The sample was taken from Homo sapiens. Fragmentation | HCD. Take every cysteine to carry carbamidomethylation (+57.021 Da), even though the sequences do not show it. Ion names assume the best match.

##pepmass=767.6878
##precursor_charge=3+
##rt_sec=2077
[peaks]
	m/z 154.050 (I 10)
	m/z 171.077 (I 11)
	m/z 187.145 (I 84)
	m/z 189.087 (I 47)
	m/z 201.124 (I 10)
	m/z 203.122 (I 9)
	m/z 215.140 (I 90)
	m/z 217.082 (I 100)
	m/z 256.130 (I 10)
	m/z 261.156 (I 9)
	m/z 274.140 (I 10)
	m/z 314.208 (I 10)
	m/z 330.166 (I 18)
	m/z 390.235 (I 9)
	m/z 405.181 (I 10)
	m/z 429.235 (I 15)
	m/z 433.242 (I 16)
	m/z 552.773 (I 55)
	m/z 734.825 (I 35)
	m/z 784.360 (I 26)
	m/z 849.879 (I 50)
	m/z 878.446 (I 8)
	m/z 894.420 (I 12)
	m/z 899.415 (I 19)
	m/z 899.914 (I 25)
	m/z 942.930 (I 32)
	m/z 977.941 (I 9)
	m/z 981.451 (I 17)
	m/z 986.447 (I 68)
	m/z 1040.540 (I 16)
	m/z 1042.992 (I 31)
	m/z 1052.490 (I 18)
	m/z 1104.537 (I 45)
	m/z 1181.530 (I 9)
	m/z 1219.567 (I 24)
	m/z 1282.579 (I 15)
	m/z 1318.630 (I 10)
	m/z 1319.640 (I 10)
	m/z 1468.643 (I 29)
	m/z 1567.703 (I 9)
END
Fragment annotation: 189.09 -> a2; 201.12 -> internal IS; 217.08 -> b2; 256.13 -> internal SSV-H2O; 274.14 -> internal SSV; 330.17 -> b3; 390.24 -> y3; 405.18 -> internal SSVM; 734.83 -> y14(2+); 784.36 -> y15(2+); 849.88 -> y16(2+); 894.42 -> y8; 899.42 -> y17(2+); 899.91 -> y17(2+)+i; 942.93 -> y18(2+); 977.94 -> y19-NH3(2+); 981.45 -> y9; 986.45 -> y19(2+); 1042.99 -> y20(2+); 1052.49 -> y10; 1181.53 -> y11; 1282.58 -> y12; 1468.64 -> y14; 1567.70 -> y15
Rank 1: SEISSVMVGETEASSSSQDKDK
Chance of being right: 0.99
Modified residues: none
Elemental formula: C91H153N25O42S
Intensity explained: 59%
Protein's organism: Homo sapiens
Likely also present: TLVDPENM[Oxidation]LATANK, 2+, precursor 766.89. Ions: 215.14 -> b2; 261.16 -> y2; 314.21 -> b3; 429.24 -> b4; 433.24 -> y4; 878.45 -> y8; 1104.54 -> y10; 1219.57 -> y11; 1318.63 -> y12